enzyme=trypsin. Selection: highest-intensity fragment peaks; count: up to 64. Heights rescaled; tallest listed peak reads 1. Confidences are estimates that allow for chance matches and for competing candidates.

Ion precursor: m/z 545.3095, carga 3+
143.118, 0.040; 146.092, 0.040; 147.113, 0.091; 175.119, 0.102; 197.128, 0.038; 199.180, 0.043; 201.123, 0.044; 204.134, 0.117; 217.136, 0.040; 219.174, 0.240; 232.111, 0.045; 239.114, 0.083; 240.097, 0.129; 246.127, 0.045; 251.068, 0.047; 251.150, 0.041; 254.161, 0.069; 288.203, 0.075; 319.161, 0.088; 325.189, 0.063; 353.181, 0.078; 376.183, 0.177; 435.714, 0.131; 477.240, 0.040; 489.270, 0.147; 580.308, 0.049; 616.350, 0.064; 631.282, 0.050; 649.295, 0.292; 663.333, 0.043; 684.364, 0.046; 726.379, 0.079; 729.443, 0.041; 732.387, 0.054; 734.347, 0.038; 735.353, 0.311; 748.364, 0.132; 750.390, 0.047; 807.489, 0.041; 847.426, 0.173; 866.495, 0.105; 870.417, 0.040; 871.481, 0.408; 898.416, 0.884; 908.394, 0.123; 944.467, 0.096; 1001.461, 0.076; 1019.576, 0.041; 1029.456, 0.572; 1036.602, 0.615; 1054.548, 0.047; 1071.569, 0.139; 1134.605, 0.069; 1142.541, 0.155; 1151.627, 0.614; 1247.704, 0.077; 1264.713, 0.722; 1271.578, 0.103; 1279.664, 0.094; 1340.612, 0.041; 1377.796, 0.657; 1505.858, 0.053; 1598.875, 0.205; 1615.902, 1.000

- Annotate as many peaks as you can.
    1264.713 y11
  1377.796 y12
  1036.602 y9
  1151.627 y10
  240.097 b2-NH3
  866.495 y7
  175.119 y1
  239.114 b2-H2O
  353.181 b3-NH3
  254.161 y2-H2O
  1134.605 y10-NH3
  616.350 y5
  1505.858 y13
  580.308 b5-H2O
  729.443 y6
  1019.576 y9-NH3

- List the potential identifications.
  1. QQILDGLHLTSRPR (confident)

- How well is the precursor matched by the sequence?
  The theoretical value, m/z 545.3093, yields a relative error of +0.4 ppm.

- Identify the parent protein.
  Inhibin beta E chain (INHBE, P58166), residues 49 to 62.

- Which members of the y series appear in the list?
  y1, y5, y6, y7, y9, y10, y11, y12 and y13.